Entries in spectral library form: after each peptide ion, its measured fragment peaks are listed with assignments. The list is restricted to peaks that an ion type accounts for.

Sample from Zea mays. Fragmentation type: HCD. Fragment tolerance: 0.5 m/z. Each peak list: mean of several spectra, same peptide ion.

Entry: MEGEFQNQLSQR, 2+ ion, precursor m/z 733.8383
303.22	17	y2+
390.27	74	y3+
728.47	16	y6-NH3+
745.49	97	y6+
746.47	24	y6+ isotope
856.51	24	y7-NH3+
873.56	80	y7+
874.56	24	y7+ isotope
1020.62	100	y8+
1021.60	39	y8+ isotope
1206.66	87	y10+
1207.67	38	y10+ isotope
1335.71	13	y11+
How sure: secure, 99%

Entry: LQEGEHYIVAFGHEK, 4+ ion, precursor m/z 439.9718
136.02	100	imm. Y
147.17	16	y1+
242.17	21	b2+
258.19	21	y2-H2O+
276.20	20	y2+
309.32	17	y5++
413.29	53	y3+
470.30	56	y4+
617.37	61	y5+
618.47	25	y5+ isotope
688.45	75	y6+
689.46	30	y6+ isotope
787.52	26	y7+
How sure: secure, 99%

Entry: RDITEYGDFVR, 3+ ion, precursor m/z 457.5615
175.11	37	y1+
257.19	9	y2-NH3+
272.23	40	b2+
274.21	15	y2+
357.34	28	a3+
385.27	22	b3+
421.33	66	y3+
422.36	8	y3+ isotope
468.31	46	b4-H2O+
486.33	23	b4+
536.38	25	y4+
537.32	8	y4+ isotope
593.37	94	y5+
594.38	24	y5+ isotope
597.37	8	b5-H2O+
615.42	100	b5+
616.41	19	b5+ isotope
756.42	38	y6+
885.59	8	y7+
How sure: secure, 99%